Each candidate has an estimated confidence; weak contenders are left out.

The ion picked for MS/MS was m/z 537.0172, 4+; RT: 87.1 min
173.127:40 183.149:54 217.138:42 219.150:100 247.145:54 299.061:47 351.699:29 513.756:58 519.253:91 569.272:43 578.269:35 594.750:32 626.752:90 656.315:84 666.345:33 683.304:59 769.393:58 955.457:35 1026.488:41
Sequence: MLKEMFPIEAGEIHTENR - 90%
Monoisotopic mass: 2144.0394 Da
Mass error: +0.1 ppm
Explained intensity: 48%
Cleavages seen: 6 of 17
Stretches of unproven order: M1-I8, G11-E12, T15-R18
Fragment ions: 217.14 = a2, 513.76 = y9++, 519.25 = y4, 569.27 = y10-H2O++, 578.27 = y10++, 656.32 = y5, 769.39 = y6, 955.46 = y8, 1026.49 = y9

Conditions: Species sampled: Mus musculus. The digesting enzyme was trypsin. For these measurements the instrument was Orbitrap Exploris 480 and fragmentation was done by HCD.